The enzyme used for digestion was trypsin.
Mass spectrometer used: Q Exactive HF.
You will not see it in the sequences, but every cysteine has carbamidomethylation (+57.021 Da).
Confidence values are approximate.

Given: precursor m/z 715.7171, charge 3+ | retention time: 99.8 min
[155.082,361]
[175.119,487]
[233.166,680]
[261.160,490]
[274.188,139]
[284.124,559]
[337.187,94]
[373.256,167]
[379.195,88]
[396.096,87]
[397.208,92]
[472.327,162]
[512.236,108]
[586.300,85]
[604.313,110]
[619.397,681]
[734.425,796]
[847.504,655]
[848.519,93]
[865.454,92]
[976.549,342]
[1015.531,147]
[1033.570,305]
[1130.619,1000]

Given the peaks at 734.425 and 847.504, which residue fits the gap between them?
A difference of 113.079 is observed; it matches leucine or isoleucine (L/I), residue mass 113.084.

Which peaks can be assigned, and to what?
155.082 → int. GP
175.119 → y1+
233.166 → a2+
261.160 → b2+
274.188 → y2+
284.124 → int. PGE
373.256 → y3+
397.208 → int. PGEI
472.327 → y4+
512.236 → int. PGEID
586.300 → b7-H2O+
604.313 → b7+
619.397 → y5+
734.425 → y6+
847.504 → y7+
976.549 → y8+
1015.531 → b11+
1033.570 → y9+
1130.619 → y10+

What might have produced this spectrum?
LFAGASGPLSNPGEIDFVVVR (very strong, 98%)

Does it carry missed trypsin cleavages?
No missed cleavages.